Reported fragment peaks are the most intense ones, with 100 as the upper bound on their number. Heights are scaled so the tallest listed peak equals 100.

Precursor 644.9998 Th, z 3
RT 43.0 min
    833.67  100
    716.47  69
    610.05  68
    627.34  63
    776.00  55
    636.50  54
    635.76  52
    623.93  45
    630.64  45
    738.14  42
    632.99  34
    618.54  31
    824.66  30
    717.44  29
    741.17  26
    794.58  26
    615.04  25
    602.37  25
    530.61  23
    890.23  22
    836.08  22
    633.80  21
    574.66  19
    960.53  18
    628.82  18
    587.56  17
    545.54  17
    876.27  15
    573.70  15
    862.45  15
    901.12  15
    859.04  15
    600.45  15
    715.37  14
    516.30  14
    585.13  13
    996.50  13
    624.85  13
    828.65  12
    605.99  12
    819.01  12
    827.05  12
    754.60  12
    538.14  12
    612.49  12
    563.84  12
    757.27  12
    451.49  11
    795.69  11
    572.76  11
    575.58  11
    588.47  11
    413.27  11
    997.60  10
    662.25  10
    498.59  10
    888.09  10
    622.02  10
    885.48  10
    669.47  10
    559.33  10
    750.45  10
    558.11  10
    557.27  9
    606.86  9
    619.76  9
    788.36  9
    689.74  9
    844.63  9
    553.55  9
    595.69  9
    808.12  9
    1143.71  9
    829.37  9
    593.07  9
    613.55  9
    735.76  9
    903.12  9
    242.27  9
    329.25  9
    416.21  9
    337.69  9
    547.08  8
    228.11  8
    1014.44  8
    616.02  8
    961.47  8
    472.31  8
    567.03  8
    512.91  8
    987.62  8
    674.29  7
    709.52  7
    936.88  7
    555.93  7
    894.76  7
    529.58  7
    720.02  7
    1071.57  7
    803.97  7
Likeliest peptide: ESELKQSTEK[Carbamidomethyl]PEETLK
Match confidence: tentative, 55%
Lower-ranked matches: ESELKQSTE[Carbamidomethyl]KPEETLK - doubtful, 15%; anything else - doubtful, 30%
Peak identities, assuming the first: y4-H2O at 472.31, y10^2+ at 610.05, y11^2+ at 674.29, b6 at 715.37, y6 at 716.47, y6 isotope at 717.44, y12^2+ at 738.14, y13^2+ at 794.58, y14^2+ at 859.04, b9-H2O at 1014.44

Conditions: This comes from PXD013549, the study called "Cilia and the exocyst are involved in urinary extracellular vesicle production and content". Sample species: Canis lupus familiaris. Recorded for this sample: strain: MDCK; material: extracellular vesicles from conditioned medium; medium: MEM with 5% exosome-depleted FBS; extract: ultracentrifugation pellet, tryptic digest. Peptides were generated by digestion with trypsin. Spectra from LTQ Orbitrap Elite. The fragment scans are low resolution (about ±0.5 m/z).